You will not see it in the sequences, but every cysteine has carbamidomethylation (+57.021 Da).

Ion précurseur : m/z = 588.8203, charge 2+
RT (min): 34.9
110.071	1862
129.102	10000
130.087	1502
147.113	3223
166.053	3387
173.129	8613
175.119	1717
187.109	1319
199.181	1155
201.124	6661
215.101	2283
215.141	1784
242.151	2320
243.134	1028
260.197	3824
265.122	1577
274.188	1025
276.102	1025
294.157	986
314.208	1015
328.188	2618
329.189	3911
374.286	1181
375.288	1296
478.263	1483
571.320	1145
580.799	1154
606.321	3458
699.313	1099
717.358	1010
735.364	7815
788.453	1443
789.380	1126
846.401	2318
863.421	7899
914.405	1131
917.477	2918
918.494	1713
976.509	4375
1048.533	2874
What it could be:
1. KMESALEQIK: very high
Elemental formula: C50H89N13O17S
Monoisotopic mass: 1175.6220 Da
Precursor mass error: +3.4 ppm
Cleavages seen: 5 of 9
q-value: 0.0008
Source protein: Transaldolase (taldo1, Q6P6Y0)
Protein positions: 10-19
Organism: Danio rerio
Precursor neutral mass: 1175.626 Da
Annotated peaks:
m/z 129.102: y1-18
m/z 130.087: y1-17
m/z 147.113: y1
m/z 260.197: y2
m/z 265.122: b5-18^2
m/z 788.453: y7
m/z 789.380: b7
m/z 1048.533: y9

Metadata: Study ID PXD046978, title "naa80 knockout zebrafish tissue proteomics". The sample was sourced from Danio rerio. The sample: material: gut; genotype: wild type. Digestion was done with trypsin. Acquisition details: instrument Orbitrap Exploris 480, fragmentation HCD.